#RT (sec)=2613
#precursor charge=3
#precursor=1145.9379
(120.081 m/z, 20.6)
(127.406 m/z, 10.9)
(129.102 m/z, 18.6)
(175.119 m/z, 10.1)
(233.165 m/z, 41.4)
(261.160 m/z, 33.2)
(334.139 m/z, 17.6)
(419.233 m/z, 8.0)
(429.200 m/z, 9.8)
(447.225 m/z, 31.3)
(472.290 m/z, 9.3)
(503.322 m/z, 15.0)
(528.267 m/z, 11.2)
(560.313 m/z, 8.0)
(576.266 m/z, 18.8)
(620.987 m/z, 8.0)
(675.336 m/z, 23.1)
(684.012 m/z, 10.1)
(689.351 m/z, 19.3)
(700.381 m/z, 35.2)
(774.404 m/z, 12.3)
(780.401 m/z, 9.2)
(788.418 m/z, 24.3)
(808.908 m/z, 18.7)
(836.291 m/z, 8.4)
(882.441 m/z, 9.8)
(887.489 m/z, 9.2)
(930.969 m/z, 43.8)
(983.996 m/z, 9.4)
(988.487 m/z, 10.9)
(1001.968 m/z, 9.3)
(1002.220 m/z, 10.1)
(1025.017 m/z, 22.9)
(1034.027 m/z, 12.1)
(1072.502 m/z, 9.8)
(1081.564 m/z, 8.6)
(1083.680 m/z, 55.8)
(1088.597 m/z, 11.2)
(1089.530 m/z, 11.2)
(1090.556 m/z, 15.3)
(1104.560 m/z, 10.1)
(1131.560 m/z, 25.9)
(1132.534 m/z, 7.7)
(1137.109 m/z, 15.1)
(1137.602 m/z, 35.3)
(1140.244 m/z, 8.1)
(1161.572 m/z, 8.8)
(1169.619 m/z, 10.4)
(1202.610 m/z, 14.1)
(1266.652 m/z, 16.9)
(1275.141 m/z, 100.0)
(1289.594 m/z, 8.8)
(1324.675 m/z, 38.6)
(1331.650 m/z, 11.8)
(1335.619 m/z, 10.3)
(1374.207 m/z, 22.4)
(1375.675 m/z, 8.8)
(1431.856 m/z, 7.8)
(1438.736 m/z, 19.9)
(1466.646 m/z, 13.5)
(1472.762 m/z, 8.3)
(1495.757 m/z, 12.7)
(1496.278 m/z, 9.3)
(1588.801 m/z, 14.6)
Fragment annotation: [(503.322, "y(4)"), (1083.680, "y(10)"), (1275.141, "y(22)++"), (1324.675, "y(23)++ +V"), (1374.207, "y(24)++ +V"), (1438.736, "y(25)++ +E"), (261.160, "b(2) +IF"), (447.225, "b(4) +AD"), (560.313, "b(5) +L"), (689.351, "b(6) +E"), (788.418, "b(7) +V"), (887.489, "b(8) +V"), (129.102, "y(1)-H2O"), (1266.652, "y(22)-NH3++"), (1081.564, "b(10)-H2O"), (233.165, "a(2)"), (1140.244, "precursor-NH3+++"), (334.139, "internal FAD"), (429.200, "internal ADLE"), (120.081, "imm. F")]
Proposed peptide: IFADLEVVPDEEYSDKFNQIPLSLAVKLDK [strong]
Mods: none; Formula: C158H247N35O50; Theoretical neutral mass: 3434.7861 Da; Precursor error: +1.7 ppm; Matched intensity: 46%; Bonds covered: 8 of 29; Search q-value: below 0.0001; Source protein: Transcription termination/antitermination protein NusA (nusA, B2UQQ4); Position in protein: 61-90; Taxon: Akkermansia muciniphila; Stretches of unproven order: I1-F2, A3-D4, P9-I20, P21-V26, K27-K30

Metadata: Source species: Akkermansia muciniphila ATCC BAA-835. Experimental condition: strain: MucT (ATCC BAA-835); material: cells; medium: basal medium; treatment: vehicle control; time: 21 h. Proteolytic enzyme: trypsin. Acquisition: HCD on Orbitrap Exploris 480.